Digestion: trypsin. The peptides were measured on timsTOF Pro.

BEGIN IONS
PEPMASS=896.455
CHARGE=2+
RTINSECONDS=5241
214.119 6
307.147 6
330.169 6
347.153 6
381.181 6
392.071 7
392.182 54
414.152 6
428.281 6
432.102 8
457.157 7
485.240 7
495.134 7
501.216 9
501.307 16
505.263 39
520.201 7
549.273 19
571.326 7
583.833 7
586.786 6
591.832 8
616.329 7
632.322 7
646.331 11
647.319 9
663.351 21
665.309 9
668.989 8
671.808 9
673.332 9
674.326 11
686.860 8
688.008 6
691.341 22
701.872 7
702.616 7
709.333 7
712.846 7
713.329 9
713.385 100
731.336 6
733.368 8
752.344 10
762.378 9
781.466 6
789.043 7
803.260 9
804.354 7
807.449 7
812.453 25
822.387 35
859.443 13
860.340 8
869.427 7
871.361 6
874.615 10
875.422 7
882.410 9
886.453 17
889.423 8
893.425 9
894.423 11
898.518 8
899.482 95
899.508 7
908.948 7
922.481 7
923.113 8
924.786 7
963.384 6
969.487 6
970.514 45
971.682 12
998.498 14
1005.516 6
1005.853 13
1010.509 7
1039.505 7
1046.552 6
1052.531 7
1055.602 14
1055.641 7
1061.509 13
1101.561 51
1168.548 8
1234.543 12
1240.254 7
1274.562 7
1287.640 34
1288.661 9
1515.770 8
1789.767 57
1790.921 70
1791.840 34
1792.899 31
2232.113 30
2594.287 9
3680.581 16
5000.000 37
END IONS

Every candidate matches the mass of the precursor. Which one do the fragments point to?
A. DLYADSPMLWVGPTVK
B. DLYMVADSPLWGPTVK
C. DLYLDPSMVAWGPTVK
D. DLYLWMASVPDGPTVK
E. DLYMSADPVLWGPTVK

The answer is D. Count the b and y ions that match: 2 for A, 2 for B, 4 for C, 13 for D and 3 for E.

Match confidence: confident, 99%
Annotated peaks: 713.385 [y7] | 899.482 [y9] | 392.182 [b3] | 1101.561 [y11] | 970.514 [y10] | 505.263 [b4] | 822.387 [b6] | 1287.640 [y12] | 812.453 [y8] | 691.341 [b5] | 663.351 [a5] | 501.307 [y5] | 1061.509 [b9-H2O] | 673.332 [b5-H2O] | 893.425 [b7] | 616.329 [y6] | 875.422 [b7-H2O]